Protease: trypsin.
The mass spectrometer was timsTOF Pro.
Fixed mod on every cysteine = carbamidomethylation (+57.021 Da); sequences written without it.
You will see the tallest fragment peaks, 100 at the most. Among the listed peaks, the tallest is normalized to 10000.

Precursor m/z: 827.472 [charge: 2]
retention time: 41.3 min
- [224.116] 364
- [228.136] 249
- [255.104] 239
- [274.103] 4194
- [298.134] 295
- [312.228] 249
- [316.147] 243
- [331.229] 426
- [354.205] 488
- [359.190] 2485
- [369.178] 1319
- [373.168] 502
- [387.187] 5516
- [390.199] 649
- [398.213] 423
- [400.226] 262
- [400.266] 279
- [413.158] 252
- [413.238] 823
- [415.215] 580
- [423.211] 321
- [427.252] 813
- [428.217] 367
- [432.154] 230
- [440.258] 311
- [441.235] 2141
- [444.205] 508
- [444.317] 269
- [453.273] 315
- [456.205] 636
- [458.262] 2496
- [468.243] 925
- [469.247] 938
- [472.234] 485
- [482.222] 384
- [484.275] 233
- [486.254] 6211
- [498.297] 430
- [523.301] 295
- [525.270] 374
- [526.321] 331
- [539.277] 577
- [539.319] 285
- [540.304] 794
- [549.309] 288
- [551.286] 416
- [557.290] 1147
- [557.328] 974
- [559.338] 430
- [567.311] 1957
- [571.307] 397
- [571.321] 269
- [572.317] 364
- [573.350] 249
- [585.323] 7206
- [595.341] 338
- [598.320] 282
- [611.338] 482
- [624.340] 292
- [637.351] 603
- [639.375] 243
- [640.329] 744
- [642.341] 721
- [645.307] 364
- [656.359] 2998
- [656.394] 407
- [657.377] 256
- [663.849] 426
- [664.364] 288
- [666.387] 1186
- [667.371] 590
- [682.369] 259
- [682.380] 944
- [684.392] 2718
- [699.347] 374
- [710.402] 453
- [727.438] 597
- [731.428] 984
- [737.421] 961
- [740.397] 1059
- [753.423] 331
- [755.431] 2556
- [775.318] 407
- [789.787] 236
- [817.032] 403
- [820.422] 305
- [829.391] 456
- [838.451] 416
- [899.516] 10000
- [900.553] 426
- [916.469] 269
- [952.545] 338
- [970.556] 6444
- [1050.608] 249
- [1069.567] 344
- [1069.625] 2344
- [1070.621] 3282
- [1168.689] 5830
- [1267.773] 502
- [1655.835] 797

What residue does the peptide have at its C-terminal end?
Lysine (K).

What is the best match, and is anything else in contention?
SADLVVVAPATADLIAK
How sure: 99%

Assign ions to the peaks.
274.103  b3
312.228  int(LVV)
331.229  y3
359.190  a4
369.178  b4-H2O
387.187  b4
413.238  int(ADLI)
427.252  int(DLVV)
444.317  y4
456.205  int(PATAD)
458.262  a5
468.243  b5-H2O
486.254  b5
557.328  a6
559.338  y5
567.311  b6-H2O
585.323  b6
656.394  a7
666.387  b7-H2O
684.392  b7
727.438  a8
731.428  y7
737.421  b8-H2O
755.431  b8
899.516  y9
952.545  y10-H2O
970.556  y10
1069.625  y11
1168.689  y12
1267.773  y13

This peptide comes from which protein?
Coenzyme A biosynthesis bifunctional protein CoaBC (coaBC, A0A0H3CEG5), residues 79 to 95.

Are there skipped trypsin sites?
Count: 0.

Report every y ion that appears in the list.
y3, y4, y5, y7, y9, y10, y11, y12 and y13.

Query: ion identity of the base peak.
The identity of the m/z 899.516 peak is y9: the last 9 residues (PATADLIAK), charge 1+.